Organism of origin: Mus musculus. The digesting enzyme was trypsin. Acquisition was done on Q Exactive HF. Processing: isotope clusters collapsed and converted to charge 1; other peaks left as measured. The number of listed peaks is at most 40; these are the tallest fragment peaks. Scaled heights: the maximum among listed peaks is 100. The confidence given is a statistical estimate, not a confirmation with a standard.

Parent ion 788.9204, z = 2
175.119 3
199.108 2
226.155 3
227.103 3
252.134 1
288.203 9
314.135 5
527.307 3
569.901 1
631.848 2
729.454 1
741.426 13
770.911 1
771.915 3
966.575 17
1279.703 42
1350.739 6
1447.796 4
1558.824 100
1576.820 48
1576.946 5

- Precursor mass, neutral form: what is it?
  1575.826 Da = 2 × (m/z − 1.00728).

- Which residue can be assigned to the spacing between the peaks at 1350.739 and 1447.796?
  Gap: 97.057 | Match: proline (P) | Residue mass: 97.053

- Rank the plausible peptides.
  {"EPAPESPKPAGVEIR": "confident"}

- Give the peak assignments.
  175.119 (y1), 288.203 (y2), 741.426 (y7), 966.575 (y9), 527.307 (y10++), 1279.703 (y12), 1350.739 (y13), 1447.796 (y14), 227.103 (b2), 631.848 (y12-NH3++), 199.108 (a2), 314.135 (internal-PES)

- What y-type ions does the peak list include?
  y1, y2, y7, y9, y10, y12, y13 and y14.